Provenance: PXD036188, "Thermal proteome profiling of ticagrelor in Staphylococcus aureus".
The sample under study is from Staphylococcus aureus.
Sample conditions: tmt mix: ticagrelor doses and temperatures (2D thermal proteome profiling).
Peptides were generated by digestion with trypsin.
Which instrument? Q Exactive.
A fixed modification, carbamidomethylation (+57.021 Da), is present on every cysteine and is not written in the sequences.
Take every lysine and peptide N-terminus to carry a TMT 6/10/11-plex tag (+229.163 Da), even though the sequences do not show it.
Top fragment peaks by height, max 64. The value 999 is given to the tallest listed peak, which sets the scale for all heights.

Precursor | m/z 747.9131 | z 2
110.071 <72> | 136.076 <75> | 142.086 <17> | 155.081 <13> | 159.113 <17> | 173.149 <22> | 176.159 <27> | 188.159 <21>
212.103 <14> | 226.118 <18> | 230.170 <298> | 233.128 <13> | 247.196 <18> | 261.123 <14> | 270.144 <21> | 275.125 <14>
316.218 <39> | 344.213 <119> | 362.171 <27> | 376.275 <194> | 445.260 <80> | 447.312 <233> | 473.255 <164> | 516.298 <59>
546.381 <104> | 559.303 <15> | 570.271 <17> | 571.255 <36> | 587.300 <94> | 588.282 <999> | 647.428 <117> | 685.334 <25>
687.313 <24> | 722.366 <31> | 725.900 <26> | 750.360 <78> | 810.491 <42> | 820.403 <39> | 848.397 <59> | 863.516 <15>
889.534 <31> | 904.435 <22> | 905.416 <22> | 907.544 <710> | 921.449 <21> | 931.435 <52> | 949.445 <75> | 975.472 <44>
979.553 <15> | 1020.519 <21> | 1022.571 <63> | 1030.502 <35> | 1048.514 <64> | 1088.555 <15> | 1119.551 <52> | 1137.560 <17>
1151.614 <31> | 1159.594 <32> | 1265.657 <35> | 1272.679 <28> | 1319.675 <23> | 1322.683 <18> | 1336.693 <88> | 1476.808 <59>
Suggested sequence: NEDPYTVAK
Match confidence: confident
Mods: only the fixed ones; Theoretical neutral mass: 1493.8132 Da; Error: -1.0 ppm; Share of listed intensity explained: 79%; Bonds covered: 8 of 8; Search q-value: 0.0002; Stretches of unproven order: none
Peak identities:
110.071 <72> unassigned | 136.076 <75> imm. Y | 142.086 <17> unassigned | 155.081 <13> unassigned | 159.113 <17> unassigned | 173.149 <22> unassigned | 176.159 <27> unassigned | 188.159 <21> unassigned
212.103 <14> unassigned | 226.118 <18> unassigned | 230.170 <298> whole tag | 233.128 <13> internal-PY-CO | 247.196 <18> unassigned | 261.123 <14> internal-PY | 270.144 <21> unassigned | 275.125 <14> unassigned
316.218 <39> a1 | 344.213 <119> b1 | 362.171 <27> internal-PYT | 376.275 <194> y1 | 445.260 <80> a2 | 447.312 <233> y2 | 473.255 <164> b2 | 516.298 <59> unassigned
546.381 <104> y3 | 559.303 <15> unassigned | 570.271 <17> b3-H2O | 571.255 <36> b3-NH3 | 587.300 <94> unassigned | 588.282 <999> b3 | 647.428 <117> y4 | 685.334 <25> b4
687.313 <24> unassigned | 722.366 <31> unassigned | 725.900 <26> unassigned | 750.360 <78> unassigned | 810.491 <42> y5 | 820.403 <39> a5 | 848.397 <59> b5 | 863.516 <15> unassigned
889.534 <31> y6-H2O | 904.435 <22> unassigned | 905.416 <22> unassigned | 907.544 <710> y6 | 921.449 <21> a6 | 931.435 <52> b6-H2O | 949.445 <75> b6 | 975.472 <44> unassigned
979.553 <15> unassigned | 1020.519 <21> a7 | 1022.571 <63> y7 | 1030.502 <35> b7-H2O | 1048.514 <64> b7 | 1088.555 <15> unassigned | 1119.551 <52> b8 | 1137.560 <17> unassigned
1151.614 <31> y8 | 1159.594 <32> unassigned | 1265.657 <35> unassigned | 1272.679 <28> unassigned | 1319.675 <23> unassigned | 1322.683 <18> unassigned | 1336.693 <88> unassigned | 1476.808 <59> unassigned